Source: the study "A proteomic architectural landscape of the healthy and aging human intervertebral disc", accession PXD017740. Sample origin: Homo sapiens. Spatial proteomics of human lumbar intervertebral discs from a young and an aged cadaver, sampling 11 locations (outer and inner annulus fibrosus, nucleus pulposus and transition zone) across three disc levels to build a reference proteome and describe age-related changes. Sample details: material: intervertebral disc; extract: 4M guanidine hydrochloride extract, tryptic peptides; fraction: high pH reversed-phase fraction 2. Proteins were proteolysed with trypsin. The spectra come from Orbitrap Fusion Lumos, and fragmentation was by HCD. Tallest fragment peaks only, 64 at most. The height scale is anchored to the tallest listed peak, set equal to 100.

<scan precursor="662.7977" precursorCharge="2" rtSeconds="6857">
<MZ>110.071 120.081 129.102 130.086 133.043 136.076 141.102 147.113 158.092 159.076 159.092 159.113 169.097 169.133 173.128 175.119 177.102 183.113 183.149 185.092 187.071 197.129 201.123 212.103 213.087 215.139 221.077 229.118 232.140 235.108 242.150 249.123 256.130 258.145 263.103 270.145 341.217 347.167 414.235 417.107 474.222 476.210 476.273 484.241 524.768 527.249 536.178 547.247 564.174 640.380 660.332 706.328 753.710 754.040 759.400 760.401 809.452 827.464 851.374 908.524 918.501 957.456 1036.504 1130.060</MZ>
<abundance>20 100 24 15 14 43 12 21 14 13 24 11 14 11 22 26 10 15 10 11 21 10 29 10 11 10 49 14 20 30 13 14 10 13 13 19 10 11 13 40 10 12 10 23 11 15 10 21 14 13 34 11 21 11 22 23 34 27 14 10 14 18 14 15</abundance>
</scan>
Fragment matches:
m/z 221.08: y2
m/z 851.37: y8
m/z 159.08: b2
m/z 474.22: b5
m/z 957.46: b10
m/z 120.08: immonium F
Shortlist: {"TGLDSPTGIDFSD": 0.60}
Neutral mass: 1323.581 Da